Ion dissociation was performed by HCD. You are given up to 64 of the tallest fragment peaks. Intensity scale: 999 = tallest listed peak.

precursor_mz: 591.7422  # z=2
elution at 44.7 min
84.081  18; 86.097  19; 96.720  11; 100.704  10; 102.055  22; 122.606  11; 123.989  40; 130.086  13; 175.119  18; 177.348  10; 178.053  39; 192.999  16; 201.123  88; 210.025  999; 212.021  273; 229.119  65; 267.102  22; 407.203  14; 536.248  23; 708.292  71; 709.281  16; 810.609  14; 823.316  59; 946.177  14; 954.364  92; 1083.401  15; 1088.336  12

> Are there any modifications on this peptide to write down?
No reportable modification.

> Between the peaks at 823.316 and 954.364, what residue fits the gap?
The observed gap, 131.048, agrees with the residue mass of methionine (M), 131.040.

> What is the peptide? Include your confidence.
* VEMDGDEMTR, probability 99%

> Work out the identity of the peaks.
102.055 = imm. E; 175.119 = y1; 201.123 = a2; 229.119 = b2; 407.203 = y3; 536.248 = y4; 708.292 = y6; 823.316 = y7; 954.364 = y8; 1083.401 = y9

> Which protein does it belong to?
Isocitrate dehydrogenase [NADP], mitochondrial (IDH2, P48735), residues 51 to 60.

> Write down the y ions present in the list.
y1, y3, y4, y6, y7, y8 and y9.

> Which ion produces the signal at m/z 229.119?
m/z: 229.119 | Ion: b2 | Description: the first 2 residues (VE), charge 1+